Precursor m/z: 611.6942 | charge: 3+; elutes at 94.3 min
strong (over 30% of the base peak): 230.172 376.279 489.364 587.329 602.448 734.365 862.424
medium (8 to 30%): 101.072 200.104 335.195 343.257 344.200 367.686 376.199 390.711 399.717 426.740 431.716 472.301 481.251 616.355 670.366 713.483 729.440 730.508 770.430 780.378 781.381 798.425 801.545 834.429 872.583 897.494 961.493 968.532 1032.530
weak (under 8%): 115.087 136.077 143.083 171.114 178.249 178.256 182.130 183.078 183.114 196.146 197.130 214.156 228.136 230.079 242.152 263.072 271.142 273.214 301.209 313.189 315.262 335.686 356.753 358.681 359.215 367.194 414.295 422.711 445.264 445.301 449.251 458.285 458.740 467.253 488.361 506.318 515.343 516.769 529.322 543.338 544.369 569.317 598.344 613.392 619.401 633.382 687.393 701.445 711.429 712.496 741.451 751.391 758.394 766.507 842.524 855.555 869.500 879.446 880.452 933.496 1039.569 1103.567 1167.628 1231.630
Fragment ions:
- 376.279: y1 +K(+229.16)
- 489.364: y2 +L
- 602.448: y3 +I
- 730.508: y4 +Q
- 801.545: y5 +A
- 872.583: y6 +A
- 343.257: b1 +(+229.16)-L
- 472.301: b2 +E
- 587.329: b3 +D
- 734.365: b4 +M(+15.99)
- 862.424: b5 +Q
- 961.493: b6 +V
- 1032.530: b7 +A
- 1103.567: b8 +A
- 1231.630: b9 +Q
- 712.496: y4-H2O
- 713.483: y4-NH3
- 855.555: y6-NH3
- 569.317: b3-H2O
- 670.366: b4-CH4SO
- 798.425: b5-CH4SO
- 897.494: b6-CH4SO
- 968.532: b7-CH4SO
- 1039.569: b8-CH4SO
- 1167.628: b9-CH4SO
- 315.262: a1
- 834.429: a5
- 933.496: a6
- 115.087: AA-CO internal
- 143.083: AA internal
- 171.114: VA internal
- 200.104: AQ internal
- 214.156: QI-CO internal
- 228.136: QV internal
- 242.152: QI internal
- 263.072: DM(+15.99) internal
- 271.142: AAQ internal
- 313.189: AQI internal
- 101.072: Q immonium
- 230.172: tag ion
Top hit: (+229.16)-LEDM(+15.99)QVAAQILK(+229.16) (near certain)
PTMs: a TMT 6/10/11-plex tag on the N-terminus, oxidation on M4 and a TMT 6/10/11-plex tag on K12
Monoisotopic mass: 1832.0483 Da
Neutral mass: 1832.061 Da
Order taken from the database: none

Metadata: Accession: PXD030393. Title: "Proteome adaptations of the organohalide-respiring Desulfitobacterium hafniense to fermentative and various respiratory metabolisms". The sample material stems from Desulfitobacterium hafniense DCB-2. The sample: strain: DCB-2; material: cells; extract: OFF-Gel peptide fraction; fraction: 01. The enzyme used for digestion was trypsin. Recorded with HCD fragmentation (instrument: Orbitrap Fusion Lumos).